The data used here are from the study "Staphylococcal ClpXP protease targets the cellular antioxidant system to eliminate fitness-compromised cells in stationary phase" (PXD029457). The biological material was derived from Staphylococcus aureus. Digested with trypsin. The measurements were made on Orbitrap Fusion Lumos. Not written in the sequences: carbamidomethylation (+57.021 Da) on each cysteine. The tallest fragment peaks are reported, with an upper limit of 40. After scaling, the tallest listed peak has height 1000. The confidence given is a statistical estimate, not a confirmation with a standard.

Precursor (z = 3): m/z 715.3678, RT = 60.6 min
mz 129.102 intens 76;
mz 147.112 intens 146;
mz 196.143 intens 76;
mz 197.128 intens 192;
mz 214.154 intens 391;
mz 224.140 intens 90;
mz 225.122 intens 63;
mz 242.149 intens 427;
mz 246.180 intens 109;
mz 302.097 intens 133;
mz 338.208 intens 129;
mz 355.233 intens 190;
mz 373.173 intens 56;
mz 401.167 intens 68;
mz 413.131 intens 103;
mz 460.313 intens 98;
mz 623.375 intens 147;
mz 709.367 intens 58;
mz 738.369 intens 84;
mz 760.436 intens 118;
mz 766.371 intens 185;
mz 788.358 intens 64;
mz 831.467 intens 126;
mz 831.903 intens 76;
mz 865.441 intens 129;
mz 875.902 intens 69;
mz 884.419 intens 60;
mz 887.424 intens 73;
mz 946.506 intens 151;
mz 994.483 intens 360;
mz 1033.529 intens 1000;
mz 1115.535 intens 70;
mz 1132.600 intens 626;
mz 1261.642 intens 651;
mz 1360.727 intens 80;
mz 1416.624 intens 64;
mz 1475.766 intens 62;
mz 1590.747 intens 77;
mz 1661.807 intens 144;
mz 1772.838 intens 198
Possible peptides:
1. QLLQADDVEVSDAHYTIVK, probability 0.99
Modified residues: none
Molecular formula: C94H150N24O33
Precursor error: +0.9 ppm
Bond coverage: 16 of 18
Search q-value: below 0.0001
Protein match: Molybdenum cofactor biosynthesis protein B (moaB, P65406)
Location: 37-55
Order not shown by the fragments: Q1-L2, T16-I17
Annotated peaks: y1 147.112; y2 246.180; y4 460.313; y5 623.375; y6 760.436; y7 831.467; y8 946.506; y9 1033.529; y10 1132.600; y11 1261.642; y12 1360.727; y13(2+) 738.369; y14 1590.747; y15 1661.807; b2 242.149; b3 355.233; y1-H2O 129.102; y16-NH3 1772.838; b2-H2O 224.140; b2-NH3 225.122; b3-NH3 338.208; b7-H2O 766.371; b8-H2O 865.441; b9-H2O 994.483; b16-H2O(2+) 884.419; a2 214.154; p-H2O(3+) 709.367; internal ADD 302.097; internal VSDA 373.173; internal ADDV 401.167